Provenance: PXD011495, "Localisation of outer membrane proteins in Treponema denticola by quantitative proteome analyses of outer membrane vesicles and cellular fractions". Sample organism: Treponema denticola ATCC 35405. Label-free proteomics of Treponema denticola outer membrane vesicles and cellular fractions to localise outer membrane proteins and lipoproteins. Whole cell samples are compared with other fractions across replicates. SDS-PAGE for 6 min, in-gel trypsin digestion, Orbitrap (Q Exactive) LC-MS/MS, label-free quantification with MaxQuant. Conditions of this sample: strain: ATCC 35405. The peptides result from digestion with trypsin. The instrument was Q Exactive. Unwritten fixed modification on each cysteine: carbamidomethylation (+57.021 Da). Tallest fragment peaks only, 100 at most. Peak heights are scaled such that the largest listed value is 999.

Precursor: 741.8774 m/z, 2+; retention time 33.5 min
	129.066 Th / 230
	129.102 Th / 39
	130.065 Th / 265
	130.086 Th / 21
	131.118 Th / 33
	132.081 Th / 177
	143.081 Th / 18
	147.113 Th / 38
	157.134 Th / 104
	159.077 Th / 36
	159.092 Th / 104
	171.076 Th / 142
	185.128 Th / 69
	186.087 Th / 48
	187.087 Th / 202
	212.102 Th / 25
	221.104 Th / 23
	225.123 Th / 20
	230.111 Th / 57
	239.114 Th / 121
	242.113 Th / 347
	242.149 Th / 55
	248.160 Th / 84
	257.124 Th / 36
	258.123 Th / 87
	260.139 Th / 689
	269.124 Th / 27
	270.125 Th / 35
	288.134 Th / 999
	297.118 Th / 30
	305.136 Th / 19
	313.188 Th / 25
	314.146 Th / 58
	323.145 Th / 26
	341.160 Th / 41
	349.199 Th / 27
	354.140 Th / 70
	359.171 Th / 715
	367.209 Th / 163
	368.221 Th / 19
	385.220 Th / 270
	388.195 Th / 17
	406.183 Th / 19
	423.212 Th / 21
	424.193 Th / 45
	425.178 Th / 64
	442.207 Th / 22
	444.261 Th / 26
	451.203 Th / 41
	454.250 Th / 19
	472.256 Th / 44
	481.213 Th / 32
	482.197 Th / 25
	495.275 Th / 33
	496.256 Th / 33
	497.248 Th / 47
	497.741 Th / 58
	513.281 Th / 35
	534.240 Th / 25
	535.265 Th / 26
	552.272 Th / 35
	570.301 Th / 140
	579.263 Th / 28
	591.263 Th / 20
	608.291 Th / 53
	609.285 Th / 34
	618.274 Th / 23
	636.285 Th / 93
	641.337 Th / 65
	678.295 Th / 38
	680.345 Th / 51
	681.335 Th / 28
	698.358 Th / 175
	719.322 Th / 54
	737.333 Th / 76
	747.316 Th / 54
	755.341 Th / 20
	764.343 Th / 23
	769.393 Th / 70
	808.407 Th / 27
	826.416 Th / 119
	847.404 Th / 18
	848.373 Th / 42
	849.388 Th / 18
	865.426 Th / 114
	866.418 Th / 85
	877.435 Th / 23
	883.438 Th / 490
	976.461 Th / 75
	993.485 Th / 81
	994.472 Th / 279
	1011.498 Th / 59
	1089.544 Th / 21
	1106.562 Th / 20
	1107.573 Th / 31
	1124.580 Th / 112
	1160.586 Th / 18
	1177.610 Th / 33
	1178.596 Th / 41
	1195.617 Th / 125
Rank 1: TWALQGGAGAGQHTK [0.99]
Modifications: none | Elemental formula: C64H99N21O20 | Matched intensity: 71% | Species: Treponema denticola
Annotated peaks: b2 (288.134), b3 (359.171), a2 (260.139), y10 (883.438), y11-NH3 (994.472), y3 (385.220), int(GA) (129.066), y7 (698.358), y3-H2O (367.209), y5 (570.301), y13 (1195.617), int(HT) (239.114), y9 (826.416), y10-H2O (865.426), y12 (1124.580), imm. W (159.092), int(AL-CO) (157.134), int(WA) (258.123), y10-NH3 (866.418), y2 (248.160), y11-H2O (993.485), y8 (769.393), int(AL) (185.128), y6 (641.337), y11 (1011.498), int(QGGA) (314.146), y11-NH3(2+) (497.741), int(LQ) (242.149), y7-H2O (680.345), int(QG) (186.087), y11-H2O(2+) (497.248), int(GQHT) (424.193), b4 (472.256), y13-NH3 (1178.596), b3-H2O (341.160), y1-H2O (129.102), y1 (147.113), int(AGQ) (257.124), y4 (513.281), b2-H2O (270.125), y13-H2O (1177.610), y4-NH3 (496.256), y7-NH3 (681.335), y9-H2O (808.407), a4 (444.261), int(GQH) (323.145), int(ALQ) (313.188), int(HT-H2O) (221.104), y1-NH3 (130.086), y12-H2O (1106.562), b4-H2O (454.250)